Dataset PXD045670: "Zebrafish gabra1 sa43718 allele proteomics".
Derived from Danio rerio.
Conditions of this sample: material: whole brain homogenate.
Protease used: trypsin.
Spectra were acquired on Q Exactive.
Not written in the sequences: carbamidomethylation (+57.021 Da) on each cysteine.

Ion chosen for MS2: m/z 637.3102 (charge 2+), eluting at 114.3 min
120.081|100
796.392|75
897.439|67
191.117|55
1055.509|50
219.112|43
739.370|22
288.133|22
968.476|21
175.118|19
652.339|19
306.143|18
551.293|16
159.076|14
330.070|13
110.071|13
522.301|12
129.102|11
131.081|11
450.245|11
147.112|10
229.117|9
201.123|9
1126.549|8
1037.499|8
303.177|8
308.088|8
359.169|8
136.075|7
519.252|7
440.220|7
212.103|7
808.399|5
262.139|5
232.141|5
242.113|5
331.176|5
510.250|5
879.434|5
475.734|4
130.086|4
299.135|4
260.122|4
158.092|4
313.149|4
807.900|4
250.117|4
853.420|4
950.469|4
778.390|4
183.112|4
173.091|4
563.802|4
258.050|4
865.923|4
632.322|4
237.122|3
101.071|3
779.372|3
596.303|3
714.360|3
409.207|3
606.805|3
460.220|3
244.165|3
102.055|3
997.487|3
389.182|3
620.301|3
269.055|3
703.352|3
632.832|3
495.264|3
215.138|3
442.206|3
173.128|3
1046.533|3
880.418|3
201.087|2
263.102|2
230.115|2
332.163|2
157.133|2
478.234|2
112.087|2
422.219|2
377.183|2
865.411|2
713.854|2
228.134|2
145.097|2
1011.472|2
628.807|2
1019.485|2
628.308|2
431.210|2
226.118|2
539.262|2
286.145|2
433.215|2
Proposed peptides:
- FASATGSTTFAGR (0.99)
Chemical formula: C55H84N16O19; Monoisotopic mass: 1272.6099 Da; Bonds covered: 12 of 12; Taxon: Danio rerio
Fragment assignments:
y1 +R: 175.118
y2 +G: 232.141
y3 +A: 303.177
y4 +F: 450.245
y5 +T: 551.293
y6 +T: 652.339
y7 +S: 739.370
y8 +G: 796.392
y9 +T: 897.439
y10 +A: 968.476
y11 +S: 1055.509
y12 +A: 1126.549
b2 +FA: 219.112
b3 +S: 306.143
b4 +A: 377.183
y1-NH3: 158.092
y4-NH3: 433.215
y8-NH3: 779.372
y9-H2O: 879.434
y9-NH3: 880.418
y9-H2O^2: 440.220
y10-H2O: 950.469
y10-H2O^2: 475.734
y11-H2O: 1037.499
y11-H2O^2: 519.252
b3-H2O: 288.133
b4-H2O: 359.169
b5-H2O: 460.220
a2: 191.117
prec-H2O^2: 628.308
int AS-CO: 131.081
int AT-CO: 145.097
int AS: 159.076
int AT: 173.091
int ASA-H2O: 212.103
int ASA: 230.115
int SAT-H2O: 242.113
int SAT: 260.122
imm R-NH3: 112.087
imm F: 120.081
prec-H2O^2 iso1: 628.807